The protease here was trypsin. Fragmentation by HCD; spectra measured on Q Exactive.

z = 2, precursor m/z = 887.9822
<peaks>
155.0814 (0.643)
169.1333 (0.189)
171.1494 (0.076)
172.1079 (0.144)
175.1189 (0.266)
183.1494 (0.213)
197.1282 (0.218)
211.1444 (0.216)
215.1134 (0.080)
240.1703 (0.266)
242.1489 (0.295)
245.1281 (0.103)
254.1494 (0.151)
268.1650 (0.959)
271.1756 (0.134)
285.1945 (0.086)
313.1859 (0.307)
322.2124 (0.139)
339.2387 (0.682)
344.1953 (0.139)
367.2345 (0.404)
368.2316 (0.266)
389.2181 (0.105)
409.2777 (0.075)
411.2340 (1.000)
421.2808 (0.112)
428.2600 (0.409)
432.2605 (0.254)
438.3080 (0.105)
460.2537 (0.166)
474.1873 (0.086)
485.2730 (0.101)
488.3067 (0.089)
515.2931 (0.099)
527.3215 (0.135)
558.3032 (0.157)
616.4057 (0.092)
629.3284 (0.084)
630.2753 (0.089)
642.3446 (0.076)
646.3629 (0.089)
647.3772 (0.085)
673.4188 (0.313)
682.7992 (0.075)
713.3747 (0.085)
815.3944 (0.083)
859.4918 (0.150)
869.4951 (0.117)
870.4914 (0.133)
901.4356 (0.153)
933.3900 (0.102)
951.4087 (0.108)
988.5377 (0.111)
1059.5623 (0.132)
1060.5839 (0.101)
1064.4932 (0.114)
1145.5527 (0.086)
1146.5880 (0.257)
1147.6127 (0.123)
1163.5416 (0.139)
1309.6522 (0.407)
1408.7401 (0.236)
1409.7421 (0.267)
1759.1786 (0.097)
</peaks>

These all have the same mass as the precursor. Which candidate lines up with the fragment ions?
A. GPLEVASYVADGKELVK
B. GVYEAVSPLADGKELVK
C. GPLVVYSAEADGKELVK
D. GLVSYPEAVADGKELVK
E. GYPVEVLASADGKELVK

Candidate C, GPLVVYSAEADGKELVK.

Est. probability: 0.99
Assignments: 155.0814 b(2) | 240.1703 a(3) | 268.1650 b(3) | 339.2387 a(4) | 367.2345 b(4) | 409.2777 int(PLVV) | 488.3067 y(4) | 616.4057 y(5) | 673.4188 y(6) | 859.4918 y(8) | 988.5377 y(9) | 1059.5623 y(10) | 1146.5880 y(11) | 1309.6522 y(12) | 1408.7401 y(13) | 1409.7421 y(13)+i